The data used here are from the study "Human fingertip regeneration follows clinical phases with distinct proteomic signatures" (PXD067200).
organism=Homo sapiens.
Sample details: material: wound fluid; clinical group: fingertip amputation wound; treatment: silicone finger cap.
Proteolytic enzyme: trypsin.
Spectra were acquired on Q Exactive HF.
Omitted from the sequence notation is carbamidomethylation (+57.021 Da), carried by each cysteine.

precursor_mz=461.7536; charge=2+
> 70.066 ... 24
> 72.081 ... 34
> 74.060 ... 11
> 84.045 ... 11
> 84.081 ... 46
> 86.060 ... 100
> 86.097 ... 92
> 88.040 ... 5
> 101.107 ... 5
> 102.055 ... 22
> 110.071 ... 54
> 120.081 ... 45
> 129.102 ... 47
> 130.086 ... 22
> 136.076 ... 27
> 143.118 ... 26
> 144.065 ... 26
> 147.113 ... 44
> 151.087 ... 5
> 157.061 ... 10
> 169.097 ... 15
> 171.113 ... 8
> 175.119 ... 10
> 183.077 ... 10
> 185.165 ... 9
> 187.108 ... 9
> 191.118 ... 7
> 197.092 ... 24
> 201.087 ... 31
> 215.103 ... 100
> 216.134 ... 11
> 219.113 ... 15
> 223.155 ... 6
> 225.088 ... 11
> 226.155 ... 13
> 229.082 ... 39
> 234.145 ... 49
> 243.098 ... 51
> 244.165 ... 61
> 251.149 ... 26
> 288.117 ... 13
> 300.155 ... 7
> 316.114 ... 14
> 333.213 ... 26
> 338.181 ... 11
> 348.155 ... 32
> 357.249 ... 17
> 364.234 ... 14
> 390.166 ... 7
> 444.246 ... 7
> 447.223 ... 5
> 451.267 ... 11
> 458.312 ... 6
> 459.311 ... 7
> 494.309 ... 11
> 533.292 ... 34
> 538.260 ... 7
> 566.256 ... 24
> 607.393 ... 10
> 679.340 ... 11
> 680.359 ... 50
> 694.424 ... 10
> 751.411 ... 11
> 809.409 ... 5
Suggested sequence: [+42.0106]-SLGEHLPK (very likely)
Elemental formula: C41H67N11O13 | Precursor mass error: +0.7 ppm | Share of listed intensity explained: 34% | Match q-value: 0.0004 | Precursor neutral mass: 921.493 Da | Order not shown by the fragments: S1-G3
Marked peaks:
> 70.066 ... 24 <immonium P>
> 72.081 ... 34 <n/a>
> 74.060 ... 11 <n/a>
> 84.045 ... 11 <immonium E-H2O>
> 84.081 ... 46 <immonium K-NH3>
> 86.060 ... 100 <n/a>
> 86.097 ... 92 <immonium L/I>
> 88.040 ... 5 <n/a>
> 101.107 ... 5 <immonium K>
> 102.055 ... 22 <a1>
> 110.071 ... 54 <immonium H>
> 120.081 ... 45 <n/a>
> 129.102 ... 47 <y1-H2O>
> 130.086 ... 22 <y1-NH3>
> 136.076 ... 27 <n/a>
> 143.118 ... 26 <n/a>
> 144.065 ... 26 <n/a>
> 147.113 ... 44 <y1>
> 151.087 ... 5 <n/a>
> 157.061 ... 10 <n/a>
> 169.097 ... 15 <n/a>
> 171.113 ... 8 <n/a>
> 175.119 ... 10 <n/a>
> 183.077 ... 10 <n/a>
> 185.165 ... 9 <n/a>
> 187.108 ... 9 <n/a>
> 191.118 ... 7 <n/a>
> 197.092 ... 24 <n/a>
> 201.087 ... 31 <n/a>
> 215.103 ... 100 <n/a>
> 216.134 ... 11 <n/a>
> 219.113 ... 15 <n/a>
> 223.155 ... 6 <n/a>
> 225.088 ... 11 <n/a>
> 226.155 ... 13 <y2-H2O>
> 229.082 ... 39 <n/a>
> 234.145 ... 49 <n/a>
> 243.098 ... 51 <n/a>
> 244.165 ... 61 <y2>
> 251.149 ... 26 <n/a>
> 288.117 ... 13 <n/a>
> 300.155 ... 7 <b3>
> 316.114 ... 14 <n/a>
> 333.213 ... 26 <n/a>
> 338.181 ... 11 <n/a>
> 348.155 ... 32 <n/a>
> 357.249 ... 17 <y3>
> 364.234 ... 14 <n/a>
> 390.166 ... 7 <n/a>
> 444.246 ... 7 <n/a>
> 447.223 ... 5 <n/a>
> 451.267 ... 11 <n/a>
> 458.312 ... 6 <n/a>
> 459.311 ... 7 <n/a>
> 494.309 ... 11 <y4>
> 533.292 ... 34 <n/a>
> 538.260 ... 7 <a5>
> 566.256 ... 24 <b5>
> 607.393 ... 10 <n/a>
> 679.340 ... 11 <b6>
> 680.359 ... 50 <n/a>
> 694.424 ... 10 <n/a>
> 751.411 ... 11 <n/a>
> 809.409 ... 5 <n/a>